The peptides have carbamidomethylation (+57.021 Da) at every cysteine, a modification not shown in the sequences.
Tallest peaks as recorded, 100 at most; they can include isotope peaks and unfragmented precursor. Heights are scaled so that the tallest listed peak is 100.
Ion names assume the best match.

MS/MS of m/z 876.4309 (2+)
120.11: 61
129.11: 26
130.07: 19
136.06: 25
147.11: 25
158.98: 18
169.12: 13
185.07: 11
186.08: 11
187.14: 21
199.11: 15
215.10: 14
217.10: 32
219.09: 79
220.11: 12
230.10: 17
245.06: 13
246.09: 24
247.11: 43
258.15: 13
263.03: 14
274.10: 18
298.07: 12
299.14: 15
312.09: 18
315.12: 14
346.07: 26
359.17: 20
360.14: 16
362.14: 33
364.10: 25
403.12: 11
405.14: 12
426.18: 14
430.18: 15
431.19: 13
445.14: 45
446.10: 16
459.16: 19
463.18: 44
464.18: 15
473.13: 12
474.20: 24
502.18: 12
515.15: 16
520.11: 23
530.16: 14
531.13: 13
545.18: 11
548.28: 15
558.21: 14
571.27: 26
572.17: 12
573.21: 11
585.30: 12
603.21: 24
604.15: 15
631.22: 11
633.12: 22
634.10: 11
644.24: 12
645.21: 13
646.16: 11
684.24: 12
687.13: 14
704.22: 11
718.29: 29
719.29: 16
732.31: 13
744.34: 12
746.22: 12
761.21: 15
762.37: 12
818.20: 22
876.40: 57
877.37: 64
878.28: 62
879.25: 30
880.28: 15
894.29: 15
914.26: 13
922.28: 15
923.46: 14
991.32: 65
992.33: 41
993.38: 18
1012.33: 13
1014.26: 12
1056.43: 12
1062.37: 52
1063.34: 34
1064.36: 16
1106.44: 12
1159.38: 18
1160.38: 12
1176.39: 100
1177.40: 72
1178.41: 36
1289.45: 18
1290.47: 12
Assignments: y1+ = 147.11; y2+ = 246.09; y3+ = 359.17; y4+ = 474.20; y5+ = 603.21; y6+ = 718.29; y8+ = 991.32; y9+ = 1062.37; y10+ = 1176.39; y11+ = 1289.45; b2+ = 247.11; b3+ = 362.14; b4+ = 463.18; y5-H2O+ = 585.30; b4-H2O+ = 445.14; b5-H2O+ = 558.21; a2+ = 219.09; a5+ = 548.28; imm F = 120.11; b4-H2O+ M+1 = 446.10; b4+ M+1 = 464.18; y6+ M+1 = 719.29; y8+ M+1 = 992.33; y9+ M+1 = 1063.34; y10+ M+1 = 1177.40; y11+ M+1 = 1290.47
Peptide: VFDTINALCDEDLVK (firm)
Modifications: only the fixed ones
Chemical formula: C76H122N18O27S
Intensity explained: 42%
Backbone bonds with an ion: 12 of 14
Source protein: Hydroxysteroid dehydrogenase-like protein 2 (A0A913X6L5)
Location: 307-321
Protein's organism: Exaiptasia diaphana
Measured neutral mass: 1750.847 Da
Order not shown by the fragments: V1-F2, L8-C9

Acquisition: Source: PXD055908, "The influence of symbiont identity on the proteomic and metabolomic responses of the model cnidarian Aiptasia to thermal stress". Origin (species): Exaiptasia diaphana. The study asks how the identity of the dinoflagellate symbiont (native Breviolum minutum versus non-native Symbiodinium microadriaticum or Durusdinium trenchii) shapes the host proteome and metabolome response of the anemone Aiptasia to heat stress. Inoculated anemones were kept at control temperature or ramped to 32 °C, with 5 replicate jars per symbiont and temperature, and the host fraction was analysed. Sample details: material: host tissue fraction (symbionts removed). The enzyme used for digestion was trypsin. Spectra from Orbitrap Fusion Lumos, fragmentation method HCD. Fragments were measured at unit resolution, so match them within 0.5 m/z.